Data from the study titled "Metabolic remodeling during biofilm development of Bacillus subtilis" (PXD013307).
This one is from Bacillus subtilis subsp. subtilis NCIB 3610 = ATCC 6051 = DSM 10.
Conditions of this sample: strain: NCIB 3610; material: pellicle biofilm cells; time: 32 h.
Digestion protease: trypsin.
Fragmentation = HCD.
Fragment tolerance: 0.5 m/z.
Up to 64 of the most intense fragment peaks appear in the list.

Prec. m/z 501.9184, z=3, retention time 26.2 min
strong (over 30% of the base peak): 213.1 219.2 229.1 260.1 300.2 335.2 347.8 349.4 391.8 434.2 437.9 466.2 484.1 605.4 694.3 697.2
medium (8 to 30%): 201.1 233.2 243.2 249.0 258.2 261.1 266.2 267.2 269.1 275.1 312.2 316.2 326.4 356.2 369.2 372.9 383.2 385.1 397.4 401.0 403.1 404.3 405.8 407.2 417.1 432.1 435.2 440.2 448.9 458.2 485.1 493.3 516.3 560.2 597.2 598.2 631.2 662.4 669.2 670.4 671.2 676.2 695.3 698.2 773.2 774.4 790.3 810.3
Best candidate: YMHQHLPYSSLK - 99%
Precursor error: -0.4 ppm
Share of listed intensity explained: 39%
Cleavages seen: 8 of 11
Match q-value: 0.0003
Source protein: Sigma factor SigB regulation protein RsbQ (rsbQ, O07015)
Residues: 229-240
Organism: Bacillus subtilis
Order not shown by the fragments: Y1-M2, L11-K12
Fragment ions: y2 +LK (260.1), y4 +SS (434.2), y5 +Y (597.2), y6 +P (694.3), y6^2 (347.8), y7^2 +L (404.3), y10^2 +HQH (605.4), b3 +YMH (432.1), b4 +Q (560.2), b5 +H (697.2), b5^2 (349.4), b6 +L (810.3), b6^2 (405.8), y4-17 (417.1), a5 (669.2), y5+i (598.2), y6+i (695.3), b5+i (698.2)